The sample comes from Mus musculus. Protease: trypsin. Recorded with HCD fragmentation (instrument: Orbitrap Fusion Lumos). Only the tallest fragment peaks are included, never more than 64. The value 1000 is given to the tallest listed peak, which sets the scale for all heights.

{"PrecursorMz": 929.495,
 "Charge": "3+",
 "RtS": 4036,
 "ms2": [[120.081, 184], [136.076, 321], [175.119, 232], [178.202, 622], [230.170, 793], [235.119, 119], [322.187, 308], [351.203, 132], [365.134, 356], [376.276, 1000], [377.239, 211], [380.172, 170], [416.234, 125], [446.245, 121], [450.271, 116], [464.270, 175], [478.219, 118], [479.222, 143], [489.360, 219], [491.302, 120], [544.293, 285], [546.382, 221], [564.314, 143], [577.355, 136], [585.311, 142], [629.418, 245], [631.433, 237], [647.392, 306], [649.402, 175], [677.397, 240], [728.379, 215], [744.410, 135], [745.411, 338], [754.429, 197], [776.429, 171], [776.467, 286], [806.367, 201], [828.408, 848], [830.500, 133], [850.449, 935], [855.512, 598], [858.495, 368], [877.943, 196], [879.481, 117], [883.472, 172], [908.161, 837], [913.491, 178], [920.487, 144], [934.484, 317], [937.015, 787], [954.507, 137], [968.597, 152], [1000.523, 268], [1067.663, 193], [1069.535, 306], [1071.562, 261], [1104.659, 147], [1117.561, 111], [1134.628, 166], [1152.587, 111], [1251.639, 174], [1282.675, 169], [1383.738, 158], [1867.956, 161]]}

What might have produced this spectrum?
#1 (+229.16)-FSIASDYRLEEDVLPEM(+15.99)GIK(+229.16) (very high)

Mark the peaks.
120.081: imm F; 136.076: imm Y; 230.170: cleaved tag; 376.276: y_1; 377.239: b_1; 464.270: b_2; 489.360: y_2; 546.382: y_3; 577.355: b_3; 585.311: b_8 2+; 629.418: y_4-CH4SO; 828.408: b_12 2+; 850.449: b_6; 855.512: y_6-CH4SO; 877.943: b_13 2+; 908.161: prec-CH4SO 3+; 934.484: b_14 2+; 968.597: y_7-CH4SO; 1067.663: y_8-CH4SO; 1152.587: b_8-NH3; 1867.956: b_14

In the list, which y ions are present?
y1, y2 and y3.